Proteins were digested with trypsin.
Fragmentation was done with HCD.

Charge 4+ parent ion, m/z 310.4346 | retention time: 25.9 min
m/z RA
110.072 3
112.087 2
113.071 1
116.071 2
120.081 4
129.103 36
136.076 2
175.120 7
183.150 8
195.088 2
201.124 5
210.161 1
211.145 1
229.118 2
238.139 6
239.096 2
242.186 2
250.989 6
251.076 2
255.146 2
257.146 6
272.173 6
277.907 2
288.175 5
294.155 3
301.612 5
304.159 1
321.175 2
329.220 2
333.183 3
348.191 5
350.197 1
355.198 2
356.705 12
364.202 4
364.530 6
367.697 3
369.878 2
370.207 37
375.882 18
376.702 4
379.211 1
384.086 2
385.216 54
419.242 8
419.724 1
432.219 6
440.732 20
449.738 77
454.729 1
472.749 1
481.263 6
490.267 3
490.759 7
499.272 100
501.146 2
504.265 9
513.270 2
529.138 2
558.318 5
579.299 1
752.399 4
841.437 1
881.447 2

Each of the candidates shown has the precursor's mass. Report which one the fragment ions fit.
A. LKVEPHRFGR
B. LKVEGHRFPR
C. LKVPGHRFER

B, i.e. LKVEGHRFPR. The b and y ions that match come to 9 for A, 13 for B and 7 for C.

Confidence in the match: 99%
Fragment matches:
ion	m/z
immonium H	110.07
immonium R-NH3	112.09
immonium F	120.08
y1	175.12
internal GH	195.09
internal VE-CO	201.12
internal VE	229.12
y5(3+)	238.14
b2	242.19
y2-NH3	255.15
y6(3+)	257.15
y2	272.17
y4(2+)	288.18
y8(3+)	333.18
y5-NH3(2+)	348.19
y5(2+)	356.71
y9(3+)	375.88
y6-NH3(2+)	376.70
y6(2+)	385.22
y3	419.24
y7-H2O(2+)	440.73
y7(2+)	449.74
y8-H2O(2+)	490.27
y8-NH3(2+)	490.76
y8(2+)	499.27
y4-NH3	558.32
y6-NH3	752.40
y7-NH3	881.45